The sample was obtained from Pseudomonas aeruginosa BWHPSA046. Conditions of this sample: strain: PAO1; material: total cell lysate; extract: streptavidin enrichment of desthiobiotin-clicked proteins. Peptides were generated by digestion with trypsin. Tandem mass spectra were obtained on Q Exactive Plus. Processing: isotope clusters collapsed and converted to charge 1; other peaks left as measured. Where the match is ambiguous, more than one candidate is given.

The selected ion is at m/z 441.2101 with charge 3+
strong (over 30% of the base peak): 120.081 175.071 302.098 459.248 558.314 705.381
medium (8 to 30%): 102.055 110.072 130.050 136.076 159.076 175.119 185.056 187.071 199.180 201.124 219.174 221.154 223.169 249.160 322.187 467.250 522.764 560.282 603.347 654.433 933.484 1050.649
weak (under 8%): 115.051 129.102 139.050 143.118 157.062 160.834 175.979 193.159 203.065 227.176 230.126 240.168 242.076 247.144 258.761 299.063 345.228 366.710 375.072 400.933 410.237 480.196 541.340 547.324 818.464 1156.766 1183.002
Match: DSGEDIFVHFR
Reliability: very high, 99%
Competing matches: none
Mods: none
Elemental formula: C59H84N16O19
Calculated monoisotopic mass: 1320.6099 Da
Precursor error: -1.1 ppm
Observed mass: 1320.608 Da
Annotated peaks: {"102.055": "imm E", "110.072": "imm H", "120.081": "imm F", "159.076": "GE-CO internal", "175.071": "a2", "175.119": "y1", "185.056": "b2-H2O", "187.071": "GE internal", "203.065": "b2", "230.126": "y3^2", "242.076": "b3-H2O", "247.144": "FV internal", "302.098": "GED internal", "322.187": "y2", "459.248": "y3", "467.250": "y7^2", "522.764": "y8-H2O^2", "558.314": "y4", "560.282": "y9^2", "705.381": "y5", "818.464": "y6", "933.484": "y7"}